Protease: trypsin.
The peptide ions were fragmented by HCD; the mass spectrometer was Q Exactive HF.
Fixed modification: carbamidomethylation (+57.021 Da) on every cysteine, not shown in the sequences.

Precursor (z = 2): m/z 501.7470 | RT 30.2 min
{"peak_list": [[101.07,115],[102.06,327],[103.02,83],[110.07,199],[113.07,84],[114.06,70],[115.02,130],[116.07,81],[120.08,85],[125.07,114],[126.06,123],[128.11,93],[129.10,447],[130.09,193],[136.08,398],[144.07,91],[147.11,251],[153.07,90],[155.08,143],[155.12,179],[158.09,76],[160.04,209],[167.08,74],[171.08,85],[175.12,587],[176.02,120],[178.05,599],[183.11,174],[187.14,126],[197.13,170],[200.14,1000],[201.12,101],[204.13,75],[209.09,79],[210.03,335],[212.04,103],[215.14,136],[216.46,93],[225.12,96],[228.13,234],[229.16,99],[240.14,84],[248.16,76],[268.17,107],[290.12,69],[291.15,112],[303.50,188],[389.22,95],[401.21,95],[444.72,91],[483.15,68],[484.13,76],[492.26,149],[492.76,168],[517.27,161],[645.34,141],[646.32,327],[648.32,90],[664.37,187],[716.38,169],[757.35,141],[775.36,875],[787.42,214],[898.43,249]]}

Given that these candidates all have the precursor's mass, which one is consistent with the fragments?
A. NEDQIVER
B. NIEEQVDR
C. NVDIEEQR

NIEEQVDR, choice B. Count the b and y ions that match: 2 for A, 7 for B and 2 for C.

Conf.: 0.99
Interpreted peaks: {"101.07": "immonium Q", "102.06": "immonium E", "158.09": "y1-NH3", "175.12": "y1", "200.14": "a2", "228.13": "b2", "389.22": "y3", "444.72": "y7²⁺", "517.27": "y4", "646.32": "y5", "757.35": "y6-H2O", "775.36": "y6"}